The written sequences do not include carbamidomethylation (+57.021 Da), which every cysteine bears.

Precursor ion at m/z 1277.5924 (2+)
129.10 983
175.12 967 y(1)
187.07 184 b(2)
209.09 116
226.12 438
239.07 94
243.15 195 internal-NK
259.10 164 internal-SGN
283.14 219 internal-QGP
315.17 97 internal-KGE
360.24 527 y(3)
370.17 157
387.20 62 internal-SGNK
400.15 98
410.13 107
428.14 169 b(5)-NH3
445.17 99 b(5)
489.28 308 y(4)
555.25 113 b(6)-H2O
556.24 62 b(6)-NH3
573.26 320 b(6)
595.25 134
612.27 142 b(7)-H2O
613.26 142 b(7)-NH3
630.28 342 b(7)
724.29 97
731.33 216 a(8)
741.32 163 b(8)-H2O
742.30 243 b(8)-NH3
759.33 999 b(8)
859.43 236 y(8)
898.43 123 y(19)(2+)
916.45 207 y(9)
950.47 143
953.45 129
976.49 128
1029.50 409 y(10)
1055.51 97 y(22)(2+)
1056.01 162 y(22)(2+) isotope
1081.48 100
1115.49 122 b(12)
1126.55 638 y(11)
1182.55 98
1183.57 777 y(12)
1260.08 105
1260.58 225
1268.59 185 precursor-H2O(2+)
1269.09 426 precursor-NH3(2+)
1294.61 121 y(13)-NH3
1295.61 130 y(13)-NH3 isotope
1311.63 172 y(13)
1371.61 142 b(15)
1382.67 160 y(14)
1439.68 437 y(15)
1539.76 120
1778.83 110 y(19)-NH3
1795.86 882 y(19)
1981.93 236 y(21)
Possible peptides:
#1 GESGNKGEP[+15.9949]GSVGAQGPP[+15.9949]GPSGEEGKR (0.70)

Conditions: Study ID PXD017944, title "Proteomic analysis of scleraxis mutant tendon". Sample origin: Mus musculus. Sample conditions: material: plantaris tendon; genotype: scleraxis mutant; treatment: mechanical overload; time: 7 days overload; extract: 4 M guanidine-HCl soluble fraction. Protein digestion was performed with trypsin. MS/MS acquired on Q Exactive.